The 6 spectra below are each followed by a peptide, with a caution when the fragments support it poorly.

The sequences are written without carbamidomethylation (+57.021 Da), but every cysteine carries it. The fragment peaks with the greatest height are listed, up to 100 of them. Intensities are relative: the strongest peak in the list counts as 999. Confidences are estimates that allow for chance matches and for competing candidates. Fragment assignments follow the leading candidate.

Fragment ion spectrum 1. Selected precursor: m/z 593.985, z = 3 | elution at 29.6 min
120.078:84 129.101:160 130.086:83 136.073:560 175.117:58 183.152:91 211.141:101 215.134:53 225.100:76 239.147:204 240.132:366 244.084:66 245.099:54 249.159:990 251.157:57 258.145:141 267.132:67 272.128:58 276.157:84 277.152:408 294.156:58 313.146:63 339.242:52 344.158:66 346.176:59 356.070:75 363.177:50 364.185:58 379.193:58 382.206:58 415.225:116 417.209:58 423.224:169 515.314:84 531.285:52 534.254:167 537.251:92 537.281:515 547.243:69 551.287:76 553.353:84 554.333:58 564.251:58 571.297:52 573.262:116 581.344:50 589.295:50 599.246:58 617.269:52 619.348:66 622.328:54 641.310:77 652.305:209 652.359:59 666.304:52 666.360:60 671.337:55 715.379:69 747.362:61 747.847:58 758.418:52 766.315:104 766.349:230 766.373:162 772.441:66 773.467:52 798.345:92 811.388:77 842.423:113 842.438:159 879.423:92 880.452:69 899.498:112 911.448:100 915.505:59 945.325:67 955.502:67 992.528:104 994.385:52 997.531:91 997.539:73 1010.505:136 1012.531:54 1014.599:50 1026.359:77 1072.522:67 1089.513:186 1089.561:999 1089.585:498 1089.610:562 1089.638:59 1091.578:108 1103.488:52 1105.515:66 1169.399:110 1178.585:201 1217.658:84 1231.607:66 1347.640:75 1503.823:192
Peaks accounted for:
m/z 175.117: y1 +R
m/z 537.281: y4 +SQF
m/z 652.305: y5 +D
m/z 766.349: y6 +N
m/z 879.423: y7 +L
m/z 992.528: y8 +L
m/z 1089.561: y9 +P
m/z 1217.658: y10 +K
m/z 277.152: b2 +YL
m/z 364.185: b3 +S
m/z 1014.599: b9
m/z 622.328: b11(2+) +ND
m/z 1072.522: y9-NH3
m/z 346.176: b3-H2O
m/z 417.209: b4-H2O
m/z 249.159: a2
m/z 415.225: internal SAQK
m/z 120.078: imm F
m/z 136.073: imm Y
Peptide candidates:
- YLSAQKPLLNDSQFR (0.99)
Mods: none; Elemental formula: C80H126N22O24; Monoisotopic mass: 1778.9315 Da; Bonds covered: 10 of 14; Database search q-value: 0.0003; Measured neutral mass: 1778.933 Da

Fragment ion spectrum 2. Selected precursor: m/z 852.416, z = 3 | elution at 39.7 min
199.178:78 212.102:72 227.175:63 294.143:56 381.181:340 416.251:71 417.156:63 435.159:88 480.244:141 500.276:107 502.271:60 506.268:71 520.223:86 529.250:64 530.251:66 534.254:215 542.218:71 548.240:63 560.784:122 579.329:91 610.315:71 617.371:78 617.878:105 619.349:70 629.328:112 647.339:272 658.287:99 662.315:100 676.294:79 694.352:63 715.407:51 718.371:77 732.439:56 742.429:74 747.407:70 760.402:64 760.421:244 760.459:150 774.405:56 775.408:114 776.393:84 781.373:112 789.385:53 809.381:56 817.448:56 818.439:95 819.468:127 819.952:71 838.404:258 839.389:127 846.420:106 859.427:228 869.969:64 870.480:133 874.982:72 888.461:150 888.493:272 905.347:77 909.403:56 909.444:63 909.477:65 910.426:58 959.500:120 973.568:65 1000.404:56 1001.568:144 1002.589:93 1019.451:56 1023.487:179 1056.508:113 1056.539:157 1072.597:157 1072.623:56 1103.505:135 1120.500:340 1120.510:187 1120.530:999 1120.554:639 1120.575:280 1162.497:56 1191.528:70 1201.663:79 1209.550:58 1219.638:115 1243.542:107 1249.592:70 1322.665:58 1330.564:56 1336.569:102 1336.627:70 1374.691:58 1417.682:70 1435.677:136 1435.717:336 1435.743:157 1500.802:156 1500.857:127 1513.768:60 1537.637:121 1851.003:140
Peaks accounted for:
m/z 294.143: y2 +M(+15.99)K
m/z 381.181: y3 +S
m/z 480.244: y4 +V
m/z 694.352: y6 +DV
m/z 781.373: y7 +S
m/z 838.404: y8 +G
m/z 909.444: y9 +A
m/z 1023.487: y10 +N
m/z 1120.530: y11 +P
m/z 1249.592: y12 +E
m/z 1336.627: y13 +S
m/z 227.175: b2 +LI
m/z 500.276: b5 +SGE
m/z 647.339: b6 +F
m/z 760.421: b7 +I
m/z 817.448: b8 +G
m/z 888.493: b9 +A
m/z 1001.568: b10 +L
m/z 1072.597: b11 +A
m/z 1219.638: b12 +M(+15.99)
m/z 1435.717: b14 +SE
m/z 416.251: y4-CH4SO
m/z 774.405: y8-CH4SO
m/z 1056.539: y11-CH4SO
m/z 1103.505: y11-NH3
m/z 1537.637: y15-NH3
m/z 629.328: b6-H2O
m/z 870.480: b9-H2O
m/z 1417.682: b14-H2O
m/z 199.178: a2
m/z 619.349: a6
m/z 973.568: a10
m/z 846.420: precursor-H2O(3+)
m/z 435.159: internal AM(+15.99)SE
m/z 542.218: internal PNAGSD
Peptide candidates:
- LISGEFIGALAM(+15.99)SEPNAGSDVVSM(+15.99)K (0.99)
Mods: oxidation on M12 and oxidation on M24; Elemental formula: C109H179N27O39S2; Monoisotopic mass: 2554.2295 Da; Bonds covered: 19 of 24; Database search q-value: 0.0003; Measured neutral mass: 2554.226 Da

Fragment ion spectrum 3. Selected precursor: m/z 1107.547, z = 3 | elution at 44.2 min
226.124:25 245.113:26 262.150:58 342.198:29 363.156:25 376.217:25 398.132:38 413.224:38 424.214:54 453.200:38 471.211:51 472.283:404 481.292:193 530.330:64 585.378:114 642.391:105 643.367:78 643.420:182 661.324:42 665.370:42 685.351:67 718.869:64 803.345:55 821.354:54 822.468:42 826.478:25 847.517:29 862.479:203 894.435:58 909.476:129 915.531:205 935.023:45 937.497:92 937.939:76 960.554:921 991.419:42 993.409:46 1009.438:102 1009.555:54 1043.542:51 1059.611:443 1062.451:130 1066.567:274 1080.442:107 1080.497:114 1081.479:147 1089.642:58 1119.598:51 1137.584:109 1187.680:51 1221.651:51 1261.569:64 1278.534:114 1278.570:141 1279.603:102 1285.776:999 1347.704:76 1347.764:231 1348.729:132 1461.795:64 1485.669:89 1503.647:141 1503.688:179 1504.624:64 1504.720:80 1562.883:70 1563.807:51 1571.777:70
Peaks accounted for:
m/z 262.150: y2 +SR
m/z 472.283: y4 +PI
m/z 585.378: y5 +L
m/z 642.391: y6 +G
m/z 862.479: y8 +GY
m/z 1009.555: y9 +F
m/z 1066.567: y10 +G
m/z 1137.584: y11 +A
m/z 1347.764: y13 +PL
m/z 909.476: y19(2+)
m/z 821.354: b6
m/z 1009.438: b8 +ST
m/z 1278.570: b11 +APT
m/z 1503.688: b13 +PQ
m/z 1119.598: y11-H2O
m/z 665.370: y13-H2O(2+)
m/z 803.345: b6-H2O
m/z 991.419: b8-H2O
m/z 1062.451: b9-H2O
m/z 1485.669: b13-H2O
Peptide candidates:
- LFSYM(+15.99)YSTAPTPQPGTGGTPLAGFGYGLPISR (0.90)
Mods: oxidation on M5; Elemental formula: C153H226N36O45S; Monoisotopic mass: 3319.6224 Da; Bonds covered: 13 of 31; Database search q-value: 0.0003; Measured neutral mass: 3319.619 Da

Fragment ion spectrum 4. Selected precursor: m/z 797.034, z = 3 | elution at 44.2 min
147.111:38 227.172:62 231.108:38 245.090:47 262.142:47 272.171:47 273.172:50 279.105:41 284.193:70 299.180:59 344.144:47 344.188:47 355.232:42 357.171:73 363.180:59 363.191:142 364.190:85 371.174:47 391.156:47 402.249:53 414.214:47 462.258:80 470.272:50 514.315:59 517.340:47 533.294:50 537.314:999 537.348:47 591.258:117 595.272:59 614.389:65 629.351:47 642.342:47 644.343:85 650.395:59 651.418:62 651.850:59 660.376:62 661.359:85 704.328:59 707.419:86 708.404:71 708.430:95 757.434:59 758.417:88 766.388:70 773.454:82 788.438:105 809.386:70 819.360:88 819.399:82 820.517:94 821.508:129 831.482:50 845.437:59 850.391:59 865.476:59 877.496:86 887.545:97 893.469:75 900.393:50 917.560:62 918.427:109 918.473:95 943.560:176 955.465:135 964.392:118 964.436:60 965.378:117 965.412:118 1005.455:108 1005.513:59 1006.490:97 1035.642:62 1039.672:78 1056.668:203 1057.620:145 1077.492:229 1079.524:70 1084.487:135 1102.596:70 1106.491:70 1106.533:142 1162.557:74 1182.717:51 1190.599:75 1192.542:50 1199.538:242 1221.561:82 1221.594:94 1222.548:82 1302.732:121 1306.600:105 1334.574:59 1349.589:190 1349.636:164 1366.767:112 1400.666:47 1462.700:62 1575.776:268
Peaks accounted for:
m/z 147.111: y1 +K
m/z 262.142: y2 +D
m/z 363.191: y3 +T
m/z 462.258: y4 +V
m/z 533.294: y5 +A
m/z 661.359: y6 +Q
m/z 955.465: y8 +FM(+15.99)
m/z 1084.487: y9 +E
m/z 1199.538: y10 +D
m/z 964.392: b8
m/z 1077.492: b9 +L
m/z 1190.599: b10 +L
m/z 964.436: b16(2+)
m/z 644.343: y6-NH3
m/z 591.258: y10-H2O(2+)
m/z 819.360: y14-H2O(2+)
m/z 965.412: y16-H2O(2+)
m/z 1005.455: b17-NH3(2+)
Peptide candidates:
- VRGEEYDDLLDEFM(+15.99)QAVTDK (0.99)
Mods: oxidation on M14; Elemental formula: C102H157N25O39S; Monoisotopic mass: 2388.0791 Da; Bonds covered: 11 of 19; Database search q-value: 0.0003; Measured neutral mass: 2388.080 Da

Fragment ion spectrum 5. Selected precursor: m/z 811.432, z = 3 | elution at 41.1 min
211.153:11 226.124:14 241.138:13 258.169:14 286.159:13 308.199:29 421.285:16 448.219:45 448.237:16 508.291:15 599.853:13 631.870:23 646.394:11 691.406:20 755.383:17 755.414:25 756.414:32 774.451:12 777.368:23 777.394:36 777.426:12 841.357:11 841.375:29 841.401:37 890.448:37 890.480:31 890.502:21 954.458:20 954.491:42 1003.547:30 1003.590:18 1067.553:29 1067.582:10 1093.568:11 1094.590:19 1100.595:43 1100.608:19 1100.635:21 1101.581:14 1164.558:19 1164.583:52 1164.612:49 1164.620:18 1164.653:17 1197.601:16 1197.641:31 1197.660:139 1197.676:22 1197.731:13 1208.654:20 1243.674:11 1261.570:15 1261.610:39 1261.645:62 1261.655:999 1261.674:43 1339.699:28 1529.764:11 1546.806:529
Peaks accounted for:
m/z 448.219: y4
m/z 755.414: y7 +PPL
m/z 954.491: y20(2+)
m/z 1208.654: b13
m/z 1339.699: b14 +M
m/z 1546.806: b17-H2O
m/z 308.199: internal LPP
Peptide candidates:
- QILLGPNTGLSGGMPGALPPLPGKM(+15.99) (0.50)
- QILLGPNTGLSGGMPGALPPLP(+15.99)GKM (0.10)
- anything else (0.40)
The doubt is over which residue is modified.
Measured neutral mass: 2431.274 Da

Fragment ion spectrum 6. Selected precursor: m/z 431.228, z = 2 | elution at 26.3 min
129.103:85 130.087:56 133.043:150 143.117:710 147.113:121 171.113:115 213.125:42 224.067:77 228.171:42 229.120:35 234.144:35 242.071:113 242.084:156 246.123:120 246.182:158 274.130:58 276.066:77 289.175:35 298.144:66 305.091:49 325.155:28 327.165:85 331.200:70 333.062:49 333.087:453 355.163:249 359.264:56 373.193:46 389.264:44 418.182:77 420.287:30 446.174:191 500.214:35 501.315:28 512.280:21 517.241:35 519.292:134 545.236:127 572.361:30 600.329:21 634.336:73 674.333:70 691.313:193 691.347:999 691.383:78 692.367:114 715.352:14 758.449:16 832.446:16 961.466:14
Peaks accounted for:
m/z 147.113: y1 +K
m/z 246.182: y2 +V
m/z 359.264: y3 +L
m/z 519.292: y4 +C
m/z 691.347: y6 +GD
m/z 171.113: b2 +GL
m/z 715.352: b7
m/z 129.103: y1-H2O
m/z 130.087: y1-NH3
m/z 228.171: y2-H2O
m/z 325.155: b4-H2O
m/z 143.117: a2
m/z 276.066: internal DC
m/z 333.087: internal GDC
m/z 373.193: internal CLV
m/z 446.174: internal LGDC
m/z 133.043: imm C(cam)
Peptide candidates:
- GLGDCLVK (0.80)
- anything else (0.20)
Measured neutral mass: 860.441 Da

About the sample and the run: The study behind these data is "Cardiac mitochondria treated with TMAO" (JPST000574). Source species: Mus musculus. Cardiac mitochondrial fractions; SDS-PAGE lanes cut into 7 sections, in-gel trypsin digestion; nano-LC (ChromeXP C18 chip, trap and elute, 40 min gradient) coupled to TripleTOF 5600+ via nano-ESI, duplicate injections. Proteolysis was carried out with trypsin. Instrument = TripleTOF 5600.